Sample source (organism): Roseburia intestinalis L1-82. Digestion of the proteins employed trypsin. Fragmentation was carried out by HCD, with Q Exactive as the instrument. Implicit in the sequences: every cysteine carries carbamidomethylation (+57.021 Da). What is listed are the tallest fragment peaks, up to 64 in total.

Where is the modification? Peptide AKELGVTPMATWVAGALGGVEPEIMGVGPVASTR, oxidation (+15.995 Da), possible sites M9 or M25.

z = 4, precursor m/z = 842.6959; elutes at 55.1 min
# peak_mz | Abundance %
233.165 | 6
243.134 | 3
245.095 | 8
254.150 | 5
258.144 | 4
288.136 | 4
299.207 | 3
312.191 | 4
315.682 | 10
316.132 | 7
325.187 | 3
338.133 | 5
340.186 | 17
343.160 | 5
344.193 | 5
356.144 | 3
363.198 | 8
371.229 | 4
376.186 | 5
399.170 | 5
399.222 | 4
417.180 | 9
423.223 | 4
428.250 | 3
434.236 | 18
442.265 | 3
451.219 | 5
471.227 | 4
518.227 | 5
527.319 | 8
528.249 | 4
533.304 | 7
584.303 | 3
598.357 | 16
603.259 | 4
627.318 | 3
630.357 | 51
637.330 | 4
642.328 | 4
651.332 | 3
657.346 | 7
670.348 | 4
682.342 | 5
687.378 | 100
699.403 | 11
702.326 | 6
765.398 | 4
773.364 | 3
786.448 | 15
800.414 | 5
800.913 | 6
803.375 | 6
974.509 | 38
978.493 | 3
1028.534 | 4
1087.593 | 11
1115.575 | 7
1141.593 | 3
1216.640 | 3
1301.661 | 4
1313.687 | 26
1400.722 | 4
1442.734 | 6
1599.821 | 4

Assigned site M9: AKELGVTPM(+15.99)ATWVAGALGGVEPEIMGVGPVASTR. Supporting ion data: y10 at 974.509, y11 at 1087.593 and y13 at 1313.687. Fit: M9, not M25.

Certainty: 99%
Labelled peaks:
internal EL: 243.134
internal PM(+15.99): 245.095
internal VGP: 254.150
internal KE: 258.144
internal TW: 288.136
y6++: 315.682
internal PM(+15.99)A: 316.132
internal GPVA: 325.187
internal EPE-H2O: 338.133
internal PEI: 340.186
internal GGVE: 343.160
y7++: 344.193
internal EPE: 356.144
y3: 363.198
internal KEL: 371.229
internal ELGV: 399.222
internal TPM(+15.99)A: 417.180
internal KELG: 428.250
y4: 434.236
b4: 442.265
internal PEIM: 471.227
internal PEIMG: 528.249
y5: 533.304
b6: 598.357
internal PM(+15.99)ATW: 603.259
internal PEIMGV: 627.318
y6: 630.357
b12-H2O++: 642.328
b12++: 651.332
y13++: 657.346
y7-NH3: 670.348
y7: 687.378
b7: 699.403
internal PM(+15.99)ATWV: 702.326
y8: 786.448
b16++: 800.414
b16++ 13C: 800.913
y10: 974.509
y11: 1087.593
b11: 1115.575
y12: 1216.640
b12: 1301.661
y13: 1313.687
b13: 1400.722
y14: 1442.734
b16: 1599.821